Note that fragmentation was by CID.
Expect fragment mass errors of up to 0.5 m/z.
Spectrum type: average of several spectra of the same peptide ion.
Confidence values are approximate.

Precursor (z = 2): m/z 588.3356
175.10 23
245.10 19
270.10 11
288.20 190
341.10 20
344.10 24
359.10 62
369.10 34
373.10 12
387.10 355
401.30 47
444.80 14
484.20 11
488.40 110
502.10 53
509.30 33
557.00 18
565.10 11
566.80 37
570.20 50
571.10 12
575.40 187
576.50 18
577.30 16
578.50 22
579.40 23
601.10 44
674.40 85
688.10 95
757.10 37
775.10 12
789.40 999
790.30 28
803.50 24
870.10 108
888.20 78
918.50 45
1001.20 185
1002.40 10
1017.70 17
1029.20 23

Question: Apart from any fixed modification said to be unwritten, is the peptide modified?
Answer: No.

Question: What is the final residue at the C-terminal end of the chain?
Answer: R, arginine.

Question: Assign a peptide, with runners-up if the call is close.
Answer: MAAVMALTVLR, confident

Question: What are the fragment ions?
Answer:
ion	m/z
b8	789.40
y3	387.10
y2	288.20
b6	575.40
b10	1001.20
y4	488.40
b7	688.10
b9	888.20
y3-H2O	369.10
b8 M+1	790.30
y7	803.50
precursor-H2O 2+	579.40
b6 M+1	576.50

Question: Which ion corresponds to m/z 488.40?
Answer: The peak at m/z 488.40 comes from y4, that is, the last 4 residues (TVLR), charge 1+.

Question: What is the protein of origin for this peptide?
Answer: Surfeit locus protein 1 (Surf1, Q9QXU2), residues 1 to 11.

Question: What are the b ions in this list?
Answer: b6, b7, b8, b9 and b10.